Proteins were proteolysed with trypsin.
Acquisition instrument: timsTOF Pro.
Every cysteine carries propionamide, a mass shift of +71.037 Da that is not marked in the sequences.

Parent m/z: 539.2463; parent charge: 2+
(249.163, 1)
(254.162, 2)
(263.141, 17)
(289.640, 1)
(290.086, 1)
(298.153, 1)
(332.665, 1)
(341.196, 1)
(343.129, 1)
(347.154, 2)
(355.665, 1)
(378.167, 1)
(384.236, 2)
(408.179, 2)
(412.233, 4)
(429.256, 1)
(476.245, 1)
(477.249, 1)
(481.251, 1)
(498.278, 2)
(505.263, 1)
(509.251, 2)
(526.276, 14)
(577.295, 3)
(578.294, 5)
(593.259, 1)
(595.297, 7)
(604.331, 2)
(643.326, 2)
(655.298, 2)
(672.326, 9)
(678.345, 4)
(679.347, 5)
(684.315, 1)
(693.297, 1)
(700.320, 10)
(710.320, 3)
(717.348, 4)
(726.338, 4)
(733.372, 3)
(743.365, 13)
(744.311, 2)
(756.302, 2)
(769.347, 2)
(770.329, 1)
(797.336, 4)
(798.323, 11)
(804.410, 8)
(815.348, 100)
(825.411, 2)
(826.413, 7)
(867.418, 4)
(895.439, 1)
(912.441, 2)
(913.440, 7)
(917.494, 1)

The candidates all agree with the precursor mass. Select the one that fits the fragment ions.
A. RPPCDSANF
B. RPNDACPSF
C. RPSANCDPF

Choice C, RPSANCDPF.

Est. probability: 0.99
Peaks accounted for: b2+ (254.162), y2+ (263.141), b3+ (341.196), y3+ (378.167), a4+ (384.236), b7++ (408.179), b4+ (412.233), a5+ (498.278), b5-NH3+ (509.251), b5+ (526.276), a6+ (672.326), b6+ (700.320), b7-H2O+ (797.336), b7-NH3+ (798.323), b7+ (815.348)